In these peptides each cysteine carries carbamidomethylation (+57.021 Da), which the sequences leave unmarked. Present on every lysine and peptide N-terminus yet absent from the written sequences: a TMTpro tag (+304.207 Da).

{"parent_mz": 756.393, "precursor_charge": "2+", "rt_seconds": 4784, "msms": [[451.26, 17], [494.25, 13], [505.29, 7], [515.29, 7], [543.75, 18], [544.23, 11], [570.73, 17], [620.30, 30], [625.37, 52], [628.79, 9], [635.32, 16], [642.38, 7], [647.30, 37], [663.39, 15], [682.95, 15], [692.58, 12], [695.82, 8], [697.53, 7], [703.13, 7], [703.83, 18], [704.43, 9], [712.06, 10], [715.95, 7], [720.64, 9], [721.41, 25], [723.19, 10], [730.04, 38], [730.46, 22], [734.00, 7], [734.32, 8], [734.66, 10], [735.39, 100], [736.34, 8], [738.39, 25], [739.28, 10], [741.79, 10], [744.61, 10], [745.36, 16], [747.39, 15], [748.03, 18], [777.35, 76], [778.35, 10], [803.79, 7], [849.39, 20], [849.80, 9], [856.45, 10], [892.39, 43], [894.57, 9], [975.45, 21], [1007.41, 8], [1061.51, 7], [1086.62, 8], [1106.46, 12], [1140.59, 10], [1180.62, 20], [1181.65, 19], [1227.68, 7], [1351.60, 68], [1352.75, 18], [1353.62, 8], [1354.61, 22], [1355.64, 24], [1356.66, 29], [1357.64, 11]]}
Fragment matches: 663.39 [y5] | 777.35 [y6 +N] | 892.39 [y7 +D] | 1007.41 [y8 +D] | 1106.46 [y9 +V] | 505.29 [b2 +TV] | 620.30 [b3 +D] | 735.39 [b4 +D] | 849.39 [b5 +N] | 625.37 [b8^2 +PFR] | 747.39 [p-18^2] | 736.34 [b4+i] | 778.35 [y6+i]
Peptide: TVDDNPFRPF
Confidence: confident, 99%
Runners-up: -
PTMs: only the fixed ones; Explained intensity: 34%; Cleavages seen: 6 of 9; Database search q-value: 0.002; From protein: Siderophore biosynthesis non-ribosomal peptide synthetase modules, Bacillibactin synthetase component F (KY5_0303c, A0A291Q0R2); Position in protein: 175-184; Organism: Streptomyces formicae; Peptide ends: one end was not made by the enzyme; Residues whose order the peaks leave open: P6-R8, P9-F10

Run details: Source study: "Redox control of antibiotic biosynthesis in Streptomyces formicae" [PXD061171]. Origin (species): Streptomyces formicae. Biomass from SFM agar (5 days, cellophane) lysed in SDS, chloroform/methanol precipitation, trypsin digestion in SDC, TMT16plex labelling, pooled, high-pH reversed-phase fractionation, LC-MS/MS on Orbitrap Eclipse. Sample details: material: whole-cell biomass; medium: SFM agar; time: 5 days growth. Digested with trypsin. The instrument was Orbitrap Eclipse, and the fragmentation method was CID. Fragment m/z values are accurate only to about 0.5.